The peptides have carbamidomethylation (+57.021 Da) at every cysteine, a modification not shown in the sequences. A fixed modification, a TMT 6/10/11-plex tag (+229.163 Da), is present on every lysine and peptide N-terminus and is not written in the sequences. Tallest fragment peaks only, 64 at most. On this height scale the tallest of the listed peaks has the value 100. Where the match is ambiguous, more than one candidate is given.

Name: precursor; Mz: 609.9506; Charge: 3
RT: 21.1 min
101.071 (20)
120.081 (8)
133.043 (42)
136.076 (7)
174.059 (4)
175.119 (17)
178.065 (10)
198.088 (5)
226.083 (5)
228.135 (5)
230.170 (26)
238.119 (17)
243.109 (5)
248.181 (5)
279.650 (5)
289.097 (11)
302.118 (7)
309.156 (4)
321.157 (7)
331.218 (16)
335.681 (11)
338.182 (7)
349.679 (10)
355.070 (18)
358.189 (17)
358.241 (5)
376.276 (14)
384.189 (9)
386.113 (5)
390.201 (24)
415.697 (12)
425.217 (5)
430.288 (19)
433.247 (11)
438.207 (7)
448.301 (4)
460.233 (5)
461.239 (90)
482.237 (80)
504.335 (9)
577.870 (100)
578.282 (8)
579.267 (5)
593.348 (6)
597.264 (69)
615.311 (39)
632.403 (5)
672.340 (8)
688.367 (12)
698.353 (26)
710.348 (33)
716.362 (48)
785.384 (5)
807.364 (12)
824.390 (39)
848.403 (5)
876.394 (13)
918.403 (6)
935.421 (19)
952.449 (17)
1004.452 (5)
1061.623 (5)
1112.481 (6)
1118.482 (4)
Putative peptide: CAPGTCQNLDGSYR
Probability correct: 0.99
Formula: C71[13C]4H119N22[15N]O26S2
Precursor mass error: +3.1 ppm
Explained intensity: 65%
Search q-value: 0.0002
From protein: Fibrillin-1 (Fbn1, A6HPX0)
Position in protein: 1985-1998
Measured neutral mass: 1826.830 Da
Residues the ladder does not order: P3-G4
Annotation:
ion	m/z
imm Q	101.07
imm C(cam)	133.04
imm Y	136.08
y1	175.12
int NL	228.14
whole tag	230.17
int QN	243.11
int CQ	289.10
y2-NH3	321.16
y2	338.18
b1	390.20
y3	425.22
a2	433.25
b2	461.24
y4	482.24
y5	597.26
b4	615.31
a5	688.37
b5-H2O	698.35
y6	710.35
b5	716.36
y7-NH3	807.36
y7	824.39
a6	848.40
b6	876.39
y8-NH3	935.42
y8	952.45
b7	1004.45
y9	1112.48

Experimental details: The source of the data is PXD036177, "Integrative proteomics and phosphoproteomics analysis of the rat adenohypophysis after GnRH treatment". Taxon: Rattus norvegicus. Protease for the digest: trypsin. Peptides were fragmented with HCD and the spectra were recorded on Q Exactive HF.